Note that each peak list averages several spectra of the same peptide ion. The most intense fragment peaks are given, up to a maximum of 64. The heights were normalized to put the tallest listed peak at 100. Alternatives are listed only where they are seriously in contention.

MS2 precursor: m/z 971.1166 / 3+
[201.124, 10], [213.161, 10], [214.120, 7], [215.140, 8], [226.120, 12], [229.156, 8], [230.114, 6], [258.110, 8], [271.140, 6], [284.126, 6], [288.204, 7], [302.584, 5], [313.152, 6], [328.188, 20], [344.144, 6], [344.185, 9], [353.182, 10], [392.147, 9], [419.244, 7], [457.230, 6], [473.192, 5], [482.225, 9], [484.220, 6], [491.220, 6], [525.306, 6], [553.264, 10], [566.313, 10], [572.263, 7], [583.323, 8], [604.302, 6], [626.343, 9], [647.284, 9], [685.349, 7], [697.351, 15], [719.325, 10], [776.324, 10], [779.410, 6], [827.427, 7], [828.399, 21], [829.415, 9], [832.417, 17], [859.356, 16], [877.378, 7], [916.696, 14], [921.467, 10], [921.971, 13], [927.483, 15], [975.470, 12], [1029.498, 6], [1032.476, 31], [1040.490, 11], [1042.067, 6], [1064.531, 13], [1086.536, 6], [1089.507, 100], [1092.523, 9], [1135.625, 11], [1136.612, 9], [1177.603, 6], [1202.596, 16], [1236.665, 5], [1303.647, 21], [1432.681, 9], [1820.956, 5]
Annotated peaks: b2 (213.161), internal-TI (215.140), internal-PQ (226.120), y2 (288.204), internal-PQS (313.152), b3 (328.188), internal-DID (344.144), internal-ETI (344.185), internal-DEF (392.147), y3 (419.244), internal-LDID (457.230), internal-DIDE (473.192), y4 (566.313), b6 (685.349), y5 (697.351), y6 (828.399), y6 isotope (829.415), b7 (832.417), y7 (975.470), y8 (1032.476), y18^2+ (1040.490), y9 (1089.507), y10 (1202.596), y11 (1303.647), y12 (1432.681)
What it could be:
1) VLDIDEFPQSGN(deam)YETIGGFMMFMLR (prob. 99%)
Elemental formula: C131H195N29O40S3 | Explained intensity: 54%

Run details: Sampled organism(s): Escherichia coli. Fragmentation mode: HCD.